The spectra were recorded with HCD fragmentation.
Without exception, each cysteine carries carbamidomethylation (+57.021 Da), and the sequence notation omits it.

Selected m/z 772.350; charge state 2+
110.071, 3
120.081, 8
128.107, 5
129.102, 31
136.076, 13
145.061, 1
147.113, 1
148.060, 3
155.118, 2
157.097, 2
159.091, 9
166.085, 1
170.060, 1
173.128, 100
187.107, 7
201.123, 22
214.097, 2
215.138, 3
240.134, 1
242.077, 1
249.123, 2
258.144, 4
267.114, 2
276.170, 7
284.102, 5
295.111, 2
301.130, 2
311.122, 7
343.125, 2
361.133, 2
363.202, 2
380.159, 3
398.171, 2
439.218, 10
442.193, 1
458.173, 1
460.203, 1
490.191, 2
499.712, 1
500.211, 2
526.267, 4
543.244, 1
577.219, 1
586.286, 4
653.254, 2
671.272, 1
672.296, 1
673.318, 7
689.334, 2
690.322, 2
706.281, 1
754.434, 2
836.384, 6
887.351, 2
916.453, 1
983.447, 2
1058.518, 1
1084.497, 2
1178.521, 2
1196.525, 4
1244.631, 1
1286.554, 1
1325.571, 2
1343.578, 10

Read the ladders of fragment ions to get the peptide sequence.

For the precursor at m/z 772.350 in charge state 2+, the neutral mass is 1542.685 Da.

We read the y series from the C-terminus, starting from water plus a proton (19.018):
y1 148.060: +129.042 = E
y2 311.122: +163.062 = Y
y3 439.218: +128.096 = K
y4 586.286: +147.068 = F
y5 673.318: +87.032 = S
y6 836.384: +163.066 = Y
y7 983.447: +147.063 = F
y8 1084.497: +101.050 = T
y10 1286.554: +202.057 = possibly D + S (order not shown)
y11 1343.578: +57.024 = G
Remaining mass between the last y ion and MH+: 200.11 = possibly L/I + S, or T + V (order not shown)

b series, reading in from the N-terminus, initial value a proton (1.007):
b2 201.123: +200.116 = possibly L/I + S, or T + V (order not shown)
b3 258.144: +57.021 = G
b5 460.203: +202.059 = possibly A + M, or D + S (order not shown)

Putting the steps together: [200.116]G[202.059]TFYSFKYE. This is not a full sequence.

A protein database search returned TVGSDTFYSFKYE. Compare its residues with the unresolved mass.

200.116: TV, 200.116 by calculation
202.059: SD, 202.059 by calculation
Whole peptide: calculated 1542.688 Da, measured 1542.685.

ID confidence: 0.99
Identified fragments:
- y1, 148.060
- y2, 311.122
- y3, 439.218
- y4, 586.286
- y5, 673.318
- y6, 836.384
- y7, 983.447
- y8, 1084.497
- y10, 1286.554
- y11, 1343.578
- y11(2+), 672.296
- b2, 201.123
- b3, 258.144
- b5, 460.203
- y11-H2O, 1325.571
- b3-H2O, 240.134
- b5-H2O, 442.193
- b6-H2O, 543.244
- a2, 173.128
- internal VG-CO, 129.102
- internal GS, 145.061
- internal VG, 157.097
- internal TF, 249.123
- internal FK, 276.170
- internal GSDT, 361.133
- internal SFK, 363.202
- internal FYS-H2O, 380.159
- internal FYS, 398.171
- internal YSFK, 526.267
- imm(F), 120.081
- imm(Y), 136.076